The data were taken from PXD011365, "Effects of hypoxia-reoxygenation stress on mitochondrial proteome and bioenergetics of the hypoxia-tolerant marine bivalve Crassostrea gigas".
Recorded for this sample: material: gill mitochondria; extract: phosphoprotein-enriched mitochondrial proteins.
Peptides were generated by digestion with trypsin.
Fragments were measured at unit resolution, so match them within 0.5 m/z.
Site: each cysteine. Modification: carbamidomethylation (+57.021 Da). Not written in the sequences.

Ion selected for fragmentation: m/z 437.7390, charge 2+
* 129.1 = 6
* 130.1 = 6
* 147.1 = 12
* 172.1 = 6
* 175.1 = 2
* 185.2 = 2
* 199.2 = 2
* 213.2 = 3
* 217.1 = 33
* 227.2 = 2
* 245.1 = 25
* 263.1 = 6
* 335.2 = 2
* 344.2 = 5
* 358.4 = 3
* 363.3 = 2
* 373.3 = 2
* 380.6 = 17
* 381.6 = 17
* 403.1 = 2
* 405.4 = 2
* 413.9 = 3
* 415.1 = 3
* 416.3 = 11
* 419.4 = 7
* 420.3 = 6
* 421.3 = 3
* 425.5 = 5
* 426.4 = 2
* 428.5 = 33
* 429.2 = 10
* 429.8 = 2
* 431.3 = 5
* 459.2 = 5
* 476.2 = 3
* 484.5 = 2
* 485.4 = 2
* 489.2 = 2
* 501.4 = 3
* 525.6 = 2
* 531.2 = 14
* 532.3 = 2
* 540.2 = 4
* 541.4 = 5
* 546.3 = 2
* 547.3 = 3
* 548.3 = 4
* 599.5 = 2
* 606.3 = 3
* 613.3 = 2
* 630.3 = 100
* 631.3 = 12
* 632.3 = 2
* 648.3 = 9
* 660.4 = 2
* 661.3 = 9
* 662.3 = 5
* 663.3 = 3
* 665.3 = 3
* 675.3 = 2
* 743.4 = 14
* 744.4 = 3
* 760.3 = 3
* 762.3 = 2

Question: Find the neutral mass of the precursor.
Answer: 873.463 Da; that is (m/z − 1.00728) times 2.

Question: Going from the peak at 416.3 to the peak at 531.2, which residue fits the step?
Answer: Measured gap 114.9 versus residue mass 115.0: a match to aspartate (D).

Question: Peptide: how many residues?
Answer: The peptide has 8 residues.

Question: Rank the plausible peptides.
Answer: MLVDPTAK
Estimated probability: 99%
Runners-up: -

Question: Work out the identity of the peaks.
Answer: y1 at 147.1; y4 at 416.3; y5 at 531.2; y6 at 630.3; y7 at 743.4; b2 at 245.1; b3 at 344.2; b4 at 459.2; y1-H2O at 129.1; y6-NH3 at 613.3; b2-H2O at 227.2; a2 at 217.1; a4 at 431.3; precursor-H2O++ at 428.5; y5 M+1 at 532.3; y6 M+1 at 631.3; y7 M+1 at 744.4

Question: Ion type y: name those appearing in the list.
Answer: y1, y4, y5, y6 and y7.